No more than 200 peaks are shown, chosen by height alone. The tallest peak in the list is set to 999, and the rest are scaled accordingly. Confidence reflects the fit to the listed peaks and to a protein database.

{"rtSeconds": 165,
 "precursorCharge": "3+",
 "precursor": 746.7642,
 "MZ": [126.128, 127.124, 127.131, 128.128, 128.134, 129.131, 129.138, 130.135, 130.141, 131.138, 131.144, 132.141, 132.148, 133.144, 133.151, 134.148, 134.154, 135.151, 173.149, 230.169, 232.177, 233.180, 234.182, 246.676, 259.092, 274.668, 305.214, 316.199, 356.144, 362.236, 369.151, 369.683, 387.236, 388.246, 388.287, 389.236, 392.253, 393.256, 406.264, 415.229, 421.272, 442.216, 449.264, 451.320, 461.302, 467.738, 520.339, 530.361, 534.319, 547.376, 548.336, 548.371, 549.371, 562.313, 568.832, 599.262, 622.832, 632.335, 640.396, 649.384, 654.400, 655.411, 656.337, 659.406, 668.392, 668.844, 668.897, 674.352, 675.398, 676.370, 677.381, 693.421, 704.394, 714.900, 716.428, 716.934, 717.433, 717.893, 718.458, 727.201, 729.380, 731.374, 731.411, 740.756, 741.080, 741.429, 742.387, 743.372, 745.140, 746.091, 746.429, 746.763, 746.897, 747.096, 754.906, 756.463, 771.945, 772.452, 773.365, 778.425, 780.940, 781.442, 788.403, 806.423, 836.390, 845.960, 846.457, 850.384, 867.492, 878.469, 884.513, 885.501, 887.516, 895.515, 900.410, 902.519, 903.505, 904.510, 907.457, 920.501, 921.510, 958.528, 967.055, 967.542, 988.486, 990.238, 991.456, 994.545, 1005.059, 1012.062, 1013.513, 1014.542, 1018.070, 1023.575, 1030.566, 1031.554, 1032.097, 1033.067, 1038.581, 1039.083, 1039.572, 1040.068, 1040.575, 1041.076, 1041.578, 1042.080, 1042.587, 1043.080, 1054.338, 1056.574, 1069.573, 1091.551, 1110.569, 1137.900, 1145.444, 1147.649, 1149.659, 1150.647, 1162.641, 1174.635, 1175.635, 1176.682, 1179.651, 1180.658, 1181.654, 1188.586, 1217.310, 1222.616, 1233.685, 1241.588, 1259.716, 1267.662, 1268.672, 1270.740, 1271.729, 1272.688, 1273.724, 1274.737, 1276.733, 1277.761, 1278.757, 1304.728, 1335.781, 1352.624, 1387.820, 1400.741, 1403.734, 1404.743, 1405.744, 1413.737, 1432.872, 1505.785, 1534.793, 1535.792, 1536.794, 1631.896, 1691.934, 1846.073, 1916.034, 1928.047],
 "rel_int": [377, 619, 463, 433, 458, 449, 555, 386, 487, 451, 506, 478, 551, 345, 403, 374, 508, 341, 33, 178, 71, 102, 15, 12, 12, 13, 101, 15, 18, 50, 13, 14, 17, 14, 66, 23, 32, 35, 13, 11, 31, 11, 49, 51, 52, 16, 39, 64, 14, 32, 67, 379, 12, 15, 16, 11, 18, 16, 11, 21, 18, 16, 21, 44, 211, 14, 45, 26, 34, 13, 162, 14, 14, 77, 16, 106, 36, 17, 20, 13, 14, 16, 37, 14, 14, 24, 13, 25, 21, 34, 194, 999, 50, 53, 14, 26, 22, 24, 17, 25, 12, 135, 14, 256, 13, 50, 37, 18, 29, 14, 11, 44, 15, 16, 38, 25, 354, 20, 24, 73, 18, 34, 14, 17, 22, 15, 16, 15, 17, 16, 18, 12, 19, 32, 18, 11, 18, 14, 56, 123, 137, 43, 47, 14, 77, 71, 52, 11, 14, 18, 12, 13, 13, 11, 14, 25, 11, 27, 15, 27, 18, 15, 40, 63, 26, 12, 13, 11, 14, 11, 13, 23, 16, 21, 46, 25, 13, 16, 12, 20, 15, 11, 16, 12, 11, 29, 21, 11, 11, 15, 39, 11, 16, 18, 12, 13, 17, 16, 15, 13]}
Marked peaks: 451.32 is y1; 548.37 is y2; 903.51 is y5; 1432.87 is y7; 716.93 is y7++; 895.52 is y10++; 362.24 is b1; 449.26 is b2; 548.34 is b3; 677.38 is b4; 806.42 is b5; 1335.78 is b7; 668.39 is b7++; 781.44 is b9++; 845.96 is b10++; 530.36 is y2-H2O; 659.41 is y3-H2O; 885.50 is y5-H2O; 772.45 is y8-H2O++; 788.40 is b5-H2O; 421.27 is a2; 520.34 is a3; 649.38 is a4; 778.43 is a5; 740.76 is precursor-H2O+++; 741.08 is precursor-NH3+++; 746.76 is precursor+++; 259.09 is int. EE; 356.14 is int. EEP; 305.21 is intact tag; 126.13 is tag reporter; 127.12 is tag reporter; 127.13 is tag reporter; 128.13 is tag reporter; 128.13 is tag reporter; 129.13 is tag reporter; 129.14 is tag reporter; 130.14 is tag reporter; 130.14 is tag reporter; 131.14 is tag reporter; 131.14 is tag reporter; 132.14 is tag reporter; 132.15 is tag reporter; 133.14 is tag reporter; 133.15 is tag reporter; 134.15 is tag reporter; 134.15 is tag reporter; 135.15 is tag reporter; 549.37 is y2 isotope; 668.90 is b7++ isotope; 717.43 is y7++ isotope; 747.10 is precursor+++ isotope; 846.46 is b10++ isotope; 904.51 is y5 isotope
Possible identities:
#1 (+304.21)-GSVEEPK(+304.21)PEEPK(+304.21) [99%]
Modifications: a TMTpro tag on the N-terminus, a TMTpro tag on K7 and a TMTpro tag on K12
Formula: C81[13C]21H167N17[15N]6O31
Precursor error: -0.8 ppm
Bonds covered: 9 of 11
Source protein: A-kinase anchor protein 12 (AKAP12, Q02952)
Taxon: Homo sapiens
Residues the ladder does not order: P6-K7, P8-E9

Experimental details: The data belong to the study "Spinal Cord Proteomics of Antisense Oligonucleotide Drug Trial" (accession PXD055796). Sample species: Homo sapiens. The digest was prepared with trypsin. Mass spectrometer: Orbitrap Astral. Fragmentation method: HCD.